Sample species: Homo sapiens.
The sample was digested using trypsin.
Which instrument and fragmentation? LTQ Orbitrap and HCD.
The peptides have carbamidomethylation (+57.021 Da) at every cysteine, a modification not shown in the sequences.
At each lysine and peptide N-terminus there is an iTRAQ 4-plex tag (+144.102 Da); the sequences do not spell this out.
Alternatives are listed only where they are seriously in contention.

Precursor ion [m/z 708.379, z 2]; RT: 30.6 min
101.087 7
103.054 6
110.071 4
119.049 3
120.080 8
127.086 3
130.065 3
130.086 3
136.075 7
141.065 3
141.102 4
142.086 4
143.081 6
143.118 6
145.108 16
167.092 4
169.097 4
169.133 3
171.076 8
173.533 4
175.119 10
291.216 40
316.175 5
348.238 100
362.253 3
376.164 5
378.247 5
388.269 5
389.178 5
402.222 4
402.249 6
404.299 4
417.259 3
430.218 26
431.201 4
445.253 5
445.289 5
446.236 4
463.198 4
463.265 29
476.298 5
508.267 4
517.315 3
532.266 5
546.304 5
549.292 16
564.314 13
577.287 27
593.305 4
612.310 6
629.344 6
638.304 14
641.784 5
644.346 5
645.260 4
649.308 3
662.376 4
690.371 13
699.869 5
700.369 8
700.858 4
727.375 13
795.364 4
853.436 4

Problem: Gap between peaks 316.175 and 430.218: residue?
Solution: They sit 114.043 apart, and that matches asparagine (N) (residue mass 114.043).

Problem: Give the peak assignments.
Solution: 120.080 imm(F), 136.075 imm(Y), 291.216 y1, 316.175 b2, 348.238 y2, 376.164 internal NNF, 402.222 a3, 430.218 b3, 445.253 y3-NH3, 546.304 y4-NH3, 549.292 a4, 577.287 b4, 662.376 a5, 690.371 b5, 699.869 prec-NH3(2+), 853.436 b6

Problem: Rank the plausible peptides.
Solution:
1) GNNFLYTNGK	0.99

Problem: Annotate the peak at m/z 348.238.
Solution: Ion: y2. m/z: 348.238. Corresponds to the last 2 residues (GK), charge 1+.

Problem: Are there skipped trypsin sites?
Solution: Missed cleavages: none.

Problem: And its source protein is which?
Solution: WD repeat-containing protein 1 (WDR1, O75083), residues 29 to 38.